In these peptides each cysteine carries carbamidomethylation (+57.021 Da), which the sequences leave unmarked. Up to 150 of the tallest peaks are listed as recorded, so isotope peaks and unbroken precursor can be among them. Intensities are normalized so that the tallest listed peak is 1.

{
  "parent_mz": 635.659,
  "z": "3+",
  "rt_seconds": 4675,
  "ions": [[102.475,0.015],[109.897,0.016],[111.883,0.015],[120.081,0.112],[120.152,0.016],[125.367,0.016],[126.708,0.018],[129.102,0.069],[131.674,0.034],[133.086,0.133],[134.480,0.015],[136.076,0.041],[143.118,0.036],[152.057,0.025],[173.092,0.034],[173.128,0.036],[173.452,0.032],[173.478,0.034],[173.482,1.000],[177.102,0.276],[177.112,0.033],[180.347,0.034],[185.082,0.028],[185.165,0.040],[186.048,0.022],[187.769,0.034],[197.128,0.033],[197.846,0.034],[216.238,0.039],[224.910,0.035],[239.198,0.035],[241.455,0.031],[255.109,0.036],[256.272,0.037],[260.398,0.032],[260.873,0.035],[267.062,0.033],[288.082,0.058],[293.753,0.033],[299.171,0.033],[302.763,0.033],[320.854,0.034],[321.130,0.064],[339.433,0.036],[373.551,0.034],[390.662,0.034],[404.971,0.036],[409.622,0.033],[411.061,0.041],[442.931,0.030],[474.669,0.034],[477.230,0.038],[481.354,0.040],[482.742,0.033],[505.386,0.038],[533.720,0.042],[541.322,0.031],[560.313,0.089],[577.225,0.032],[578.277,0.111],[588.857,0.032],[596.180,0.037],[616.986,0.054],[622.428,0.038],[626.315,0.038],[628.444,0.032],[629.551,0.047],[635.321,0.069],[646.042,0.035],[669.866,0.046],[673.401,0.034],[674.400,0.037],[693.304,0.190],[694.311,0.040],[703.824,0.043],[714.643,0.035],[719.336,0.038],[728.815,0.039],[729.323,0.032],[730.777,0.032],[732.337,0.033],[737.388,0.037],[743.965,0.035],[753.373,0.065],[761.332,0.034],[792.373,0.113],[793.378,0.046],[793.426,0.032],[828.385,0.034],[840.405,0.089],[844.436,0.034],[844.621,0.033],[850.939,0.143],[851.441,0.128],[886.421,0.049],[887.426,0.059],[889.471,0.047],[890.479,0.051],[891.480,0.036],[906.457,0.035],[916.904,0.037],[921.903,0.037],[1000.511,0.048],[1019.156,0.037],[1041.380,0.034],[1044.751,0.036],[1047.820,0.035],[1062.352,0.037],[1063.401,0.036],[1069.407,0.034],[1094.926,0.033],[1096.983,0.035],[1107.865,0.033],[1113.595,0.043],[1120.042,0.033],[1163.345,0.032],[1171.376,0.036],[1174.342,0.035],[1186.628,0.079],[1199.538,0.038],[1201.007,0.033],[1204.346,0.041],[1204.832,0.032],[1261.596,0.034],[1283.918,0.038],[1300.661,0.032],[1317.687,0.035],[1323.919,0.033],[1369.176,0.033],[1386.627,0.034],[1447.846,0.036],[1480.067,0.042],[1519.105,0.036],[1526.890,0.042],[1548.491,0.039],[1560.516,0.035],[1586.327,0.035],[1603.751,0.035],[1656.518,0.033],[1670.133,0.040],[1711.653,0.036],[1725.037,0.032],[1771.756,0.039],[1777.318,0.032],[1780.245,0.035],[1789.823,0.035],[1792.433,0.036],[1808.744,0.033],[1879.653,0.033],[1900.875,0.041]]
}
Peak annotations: 120.081 is imm. F, 129.102 is y1-18, 177.102 is a2, 288.082 is int N[Deamidated]GD, 477.230 is y5, 578.277 is y6, 693.304 is y7, 694.311 is y7 13C, 719.336 is b7, 792.373 is y8, 793.378 is y8 13C, 793.426 is y16^2, 850.939 is y17^2, 851.441 is y17^2 13C, 887.426 is b9, 1000.511 is b10, 1113.595 is b11, 1186.628 is y12
Sequences that fit:
#1 GFN[Deamidated]GDVKPAILVDTGSADK (confidence 0.85)
#2 none of these (confidence 0.15)
Calculated mass: 1903.9527 Da | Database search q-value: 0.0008 | Species: Chlamydomonas reinhardtii

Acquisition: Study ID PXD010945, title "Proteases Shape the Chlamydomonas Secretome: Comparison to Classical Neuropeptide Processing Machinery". The sample was taken from Chlamydomonas reinhardtii. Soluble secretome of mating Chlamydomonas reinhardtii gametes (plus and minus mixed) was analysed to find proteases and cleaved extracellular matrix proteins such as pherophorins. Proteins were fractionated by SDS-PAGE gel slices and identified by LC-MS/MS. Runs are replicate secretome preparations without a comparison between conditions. The sample was digested using trypsin. The instrument was Orbitrap Fusion, and the fragmentation method was HCD.